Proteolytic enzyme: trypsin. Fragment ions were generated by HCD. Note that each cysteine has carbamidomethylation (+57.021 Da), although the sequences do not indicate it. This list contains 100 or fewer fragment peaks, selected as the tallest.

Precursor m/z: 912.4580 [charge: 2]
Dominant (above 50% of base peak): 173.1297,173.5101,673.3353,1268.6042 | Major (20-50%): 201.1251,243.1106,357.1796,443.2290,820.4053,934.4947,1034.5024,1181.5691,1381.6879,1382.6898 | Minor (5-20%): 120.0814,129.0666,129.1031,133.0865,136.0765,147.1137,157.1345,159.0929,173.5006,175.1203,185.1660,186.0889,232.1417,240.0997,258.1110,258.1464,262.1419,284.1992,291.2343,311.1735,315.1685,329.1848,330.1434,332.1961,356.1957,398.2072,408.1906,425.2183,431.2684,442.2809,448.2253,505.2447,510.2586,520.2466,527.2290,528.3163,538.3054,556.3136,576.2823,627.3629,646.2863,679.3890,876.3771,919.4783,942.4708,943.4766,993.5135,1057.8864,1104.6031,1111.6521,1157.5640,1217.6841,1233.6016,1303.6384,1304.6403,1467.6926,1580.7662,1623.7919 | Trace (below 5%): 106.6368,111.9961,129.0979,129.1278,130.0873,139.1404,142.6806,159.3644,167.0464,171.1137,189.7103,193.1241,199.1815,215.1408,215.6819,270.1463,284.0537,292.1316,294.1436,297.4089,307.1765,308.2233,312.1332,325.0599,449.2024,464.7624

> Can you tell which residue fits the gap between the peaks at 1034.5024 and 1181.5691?
gap=147.0667; residue=phenylalanine (F); residue mass=147.0684

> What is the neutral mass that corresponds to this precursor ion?
Computed: 1822.901 Da. Method: (m/z − 1.00728) × 2.

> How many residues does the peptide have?
Residues: 17.

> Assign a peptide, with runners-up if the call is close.
* SIGGQISFDVFPAGWDK - secure

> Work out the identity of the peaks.
y6 at 673.34, y11 at 1268.60, a2 at 173.13, y7 at 820.41, int(GGQ) at 243.11, y10 at 1181.57, b2 at 201.13, y9 at 1034.50, b5 at 443.23, y12 iso1 at 1382.69, y12 at 1381.69, b5-H2O at 425.22, y4 at 505.24, y1-H2O at 129.10, int(IGGQ) at 356.20, imm(F) at 120.08, y8 at 919.48, y2 at 262.14, int(GQ) at 186.09, y1 at 147.11, int(PAGWD) at 527.23, b6 at 556.31, y15 at 1623.79, b6-H2O at 538.31, b3 at 258.15, int(AG) at 129.07, imm(W) at 159.09, y5 at 576.28, a6 at 528.32, b4 at 315.17, int(QIS) at 329.18, y3 at 448.23, int(QIS-H2O) at 311.17, int(IG) at 171.11, y1-NH3 at 130.09

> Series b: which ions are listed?
b2, b3, b4, b5 and b6.